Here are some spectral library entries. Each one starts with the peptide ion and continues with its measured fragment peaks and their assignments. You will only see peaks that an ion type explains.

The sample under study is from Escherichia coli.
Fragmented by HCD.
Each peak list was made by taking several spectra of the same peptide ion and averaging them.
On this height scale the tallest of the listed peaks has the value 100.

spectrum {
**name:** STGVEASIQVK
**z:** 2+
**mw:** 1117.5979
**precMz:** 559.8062
930.529/23 (y9)
873.508/7 (y8)
774.436/51 (y7)
756.427/12 (y7-H2O)
645.398/28 (y6)
574.357/25 (y5)
487.325/15 (y4)
400.220/12 (internal-ASIQ)
374.240/27 (y3)
357.214/28 (y3-NH3)
356.230/20 (y3-H2O)
329.183/19 (internal-SIQ)
288.119/15 (internal-EAS)
286.140/16 (internal-GVE)
270.109/17 (internal-EAS-H2O)
258.145/9 (internal-TGV)
246.181/21 (y2)
246.109/29 (b3)
228.098/86 (b3-H2O)
189.087/43 (b2)
171.077/46 (b2-H2O)
161.092/59 (a2)
147.113/35 (y1)
130.087/19 (y1-NH3)
129.102/100 (y1-H2O)
102.055/10 (immonium E)
101.071/15 (immonium Q)
}
Reliability: 99%

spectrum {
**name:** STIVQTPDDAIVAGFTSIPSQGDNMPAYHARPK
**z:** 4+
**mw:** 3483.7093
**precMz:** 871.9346
1668.792/68 (y15)
1368.688/7 (b14)
1356.646/22 (y12)
1184.596/23 (y10)
1141.573/31 (b11)
1123.553/39 (b11-H2O)
1123.043/20 (y21 2+)
1087.524/31 (y20 2+)
1070.547/8 (y9)
1028.485/42 (b10)
1010.479/19 (b10-H2O)
985.480/16 (y18 2+)
939.518/63 (y8)
935.459/19 (y17 2+ isotope)
934.957/13 (y17 2+)
891.441/11 (y16 2+)
834.899/93 (y15 2+)
826.388/10 (y15-NH3 2+)
771.426/10 (y6)
630.345/26 (b6)
612.337/15 (b6-H2O)
611.303/15 (internal-PDDAIV)
608.362/26 (y5)
529.298/16 (b5)
512.235/24 (internal-PDDAI)
485.199/18 (internal-PSQGD)
471.304/18 (y4)
429.162/6 (internal-TPDD)
401.239/34 (b4)
400.266/7 (y3)
399.151/23 (internal-PDDA)
373.244/8 (a4)
329.181/20 (internal-VQT)
328.113/20 (internal-PDD)
313.150/6 (internal-PSQ)
311.171/14 (internal-VQT-H2O)
302.171/52 (b3)
295.140/6 (internal-PSQ-H2O)
284.160/100 (b3-H2O)
244.165/7 (y2)
}
Reliability: 99%

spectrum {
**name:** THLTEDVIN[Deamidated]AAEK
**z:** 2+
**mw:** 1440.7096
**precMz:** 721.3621
1295.601/2 (b12)
1203.610/37 (y11)
1185.597/3 (y11-H2O)
1166.565/2 (b11)
1095.530/3 (b10)
1090.525/33 (y10)
1072.512/2 (y10-H2O)
1024.493/4 (b9)
989.477/9 (y9)
909.466/4 (b8)
860.436/8 (y8)
796.383/9 (b7)
778.370/2 (b7-H2O)
768.390/2 (a7)
745.410/6 (y7)
712.362/10 (parent-H2O 2+)
697.314/6 (b6)
670.838/11 (y12 2+)
661.832/3 (y12-H2O 2+)
646.341/7 (y6)
582.288/2 (b5)
564.276/2 (b5-H2O)
533.257/18 (y5)
512.751/3 (b9 2+)
453.246/5 (b4)
445.193/3 (internal-TEDV)
435.234/2 (b4-H2O)
418.229/21 (y4)
387.151/2 (internal-N[Deamidated]AAE)
352.198/39 (b3)
347.192/8 (y3)
334.187/4 (b3-H2O)
300.155/4 (internal-IN[Deamidated]A)
276.155/7 (y2)
258.145/6 (y2-H2O)
251.150/5 (internal-HL)
239.114/100 (b2)
229.118/2 (internal-IN[Deamidated])
223.155/3 (internal-HL-CO)
221.104/4 (b2-H2O)
211.119/9 (a2)
201.087/2 (internal-AE)
187.071/2 (internal-N[Deamidated]A)
147.113/16 (y1)
130.086/7 (y1-NH3)
129.102/25 (y1-H2O)
110.072/8 (immonium H)
102.055/2 (immonium E)
}
Reliability: 99%

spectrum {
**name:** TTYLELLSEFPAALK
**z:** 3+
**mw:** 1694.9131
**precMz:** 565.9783
862.476/42 (y8)
775.439/21 (y7)
647.391/13 (y6 isotope)
646.397/47 (y6)
499.328/64 (y5)
406.200/22 (internal-YLE)
366.168/17 (b3)
353.221/16 (internal-PAAL)
348.157/24 (b3-H2O)
331.238/23 (y3)
277.156/17 (internal-YL)
260.199/18 (y2)
249.161/22 (internal-YL-CO)
240.136/39 (internal-PAA)
217.083/22 (internal-SE)
203.105/20 (b2)
199.073/16 (internal-SE-H2O)
189.089/19 (internal-SE-CO)
175.109/28 (a2)
169.099/13 (internal-PA)
136.077/69 (immonium Y)
130.088/37 (y1-NH3)
129.104/16 (y1-H2O)
120.082/100 (immonium F)
}
Reliability: 99%